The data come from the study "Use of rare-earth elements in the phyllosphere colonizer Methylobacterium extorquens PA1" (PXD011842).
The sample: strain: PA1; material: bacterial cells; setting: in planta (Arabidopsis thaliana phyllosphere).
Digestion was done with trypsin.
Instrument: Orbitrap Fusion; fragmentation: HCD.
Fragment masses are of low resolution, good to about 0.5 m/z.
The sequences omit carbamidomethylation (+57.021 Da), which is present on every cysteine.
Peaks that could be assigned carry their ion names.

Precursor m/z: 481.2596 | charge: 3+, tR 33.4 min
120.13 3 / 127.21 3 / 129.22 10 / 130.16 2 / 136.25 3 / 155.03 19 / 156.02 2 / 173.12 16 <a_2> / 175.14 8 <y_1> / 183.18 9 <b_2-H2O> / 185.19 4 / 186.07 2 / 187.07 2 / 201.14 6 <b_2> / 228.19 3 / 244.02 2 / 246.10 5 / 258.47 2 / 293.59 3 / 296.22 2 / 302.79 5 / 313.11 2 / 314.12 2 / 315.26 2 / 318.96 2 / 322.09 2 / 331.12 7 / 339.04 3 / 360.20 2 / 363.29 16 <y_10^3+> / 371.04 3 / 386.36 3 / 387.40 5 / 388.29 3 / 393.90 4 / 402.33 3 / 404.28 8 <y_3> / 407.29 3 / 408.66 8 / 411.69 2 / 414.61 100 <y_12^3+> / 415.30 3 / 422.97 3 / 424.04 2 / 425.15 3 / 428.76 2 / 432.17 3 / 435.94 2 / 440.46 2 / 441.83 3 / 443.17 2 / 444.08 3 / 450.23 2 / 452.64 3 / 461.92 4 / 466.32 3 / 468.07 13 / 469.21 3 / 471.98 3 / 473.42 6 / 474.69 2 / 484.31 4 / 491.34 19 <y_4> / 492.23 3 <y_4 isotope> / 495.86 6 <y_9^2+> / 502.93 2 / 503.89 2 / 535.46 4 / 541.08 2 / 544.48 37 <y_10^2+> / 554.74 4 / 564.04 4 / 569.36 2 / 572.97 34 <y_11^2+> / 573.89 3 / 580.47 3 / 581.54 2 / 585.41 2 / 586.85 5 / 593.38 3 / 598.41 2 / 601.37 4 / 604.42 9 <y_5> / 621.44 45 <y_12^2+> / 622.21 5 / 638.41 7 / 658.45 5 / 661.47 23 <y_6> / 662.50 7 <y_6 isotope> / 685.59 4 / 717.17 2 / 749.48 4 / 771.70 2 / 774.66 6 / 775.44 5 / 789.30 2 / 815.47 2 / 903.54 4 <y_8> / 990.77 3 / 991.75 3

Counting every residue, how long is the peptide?
14 amino acid residues.

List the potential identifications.
* EAPGPSEIGLSTKR | 0.99

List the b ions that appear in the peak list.
b2.

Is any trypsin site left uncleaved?
1 missed: after K13.

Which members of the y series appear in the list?
y1, y3, y4, y5, y6, y8, y9, y10, y11 and y12.